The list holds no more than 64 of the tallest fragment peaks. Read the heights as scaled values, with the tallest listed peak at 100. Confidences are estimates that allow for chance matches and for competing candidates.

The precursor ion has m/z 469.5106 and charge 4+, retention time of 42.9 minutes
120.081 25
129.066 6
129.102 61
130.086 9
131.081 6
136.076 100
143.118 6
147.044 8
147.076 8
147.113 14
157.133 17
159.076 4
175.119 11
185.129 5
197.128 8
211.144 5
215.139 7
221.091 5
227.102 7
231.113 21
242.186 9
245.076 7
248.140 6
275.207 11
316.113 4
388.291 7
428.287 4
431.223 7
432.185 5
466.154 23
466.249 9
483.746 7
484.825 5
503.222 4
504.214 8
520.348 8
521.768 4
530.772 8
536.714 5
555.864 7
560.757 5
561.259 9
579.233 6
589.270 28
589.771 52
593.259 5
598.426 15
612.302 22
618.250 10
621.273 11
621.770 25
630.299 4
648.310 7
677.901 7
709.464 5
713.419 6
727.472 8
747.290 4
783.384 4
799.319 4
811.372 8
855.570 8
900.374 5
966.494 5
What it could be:
* QFSSADEAALKEPIIKK: 0.99
Elemental formula: C84H139N21O27
Theoretical neutral mass: 1874.0149 Da
Mass error: -0.9 ppm
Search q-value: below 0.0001
Taxon: Homo sapiens
Residues whose order the peaks leave open: Q1-S4, D6-E7, P13-I14
Peak identities:
mz,ion
129.10,y1-H2O
120.08,immonium F
598.43,y5
147.11,y1
275.21,y2
618.25,b6-H2O
130.09,y1-NH3
520.35,y9(2+)
504.21,b5-NH3
855.57,y7
727.47,y6
677.90,y12(2+)
388.29,y3
555.86,y10(2+)
713.42,y13(2+)
248.14,a2
709.46,y6-H2O
484.83,y8(2+)
432.19,b4-H2O
747.29,b7-H2O
630.30,b12-H2O(2+)
503.22,b5-H2O
428.29,y7(2+)
316.11,internal ADE

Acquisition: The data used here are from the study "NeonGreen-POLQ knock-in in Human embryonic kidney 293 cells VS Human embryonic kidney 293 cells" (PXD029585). The sample was sourced from Homo sapiens. Recorded for this sample: strain: HEK-293T; material: nuclear extract; extract: mNeonGreen-Trap immunoprecipitation. Protease for the digest: trypsin. MS2 spectra: HCD, acquired on Orbitrap Exploris 480.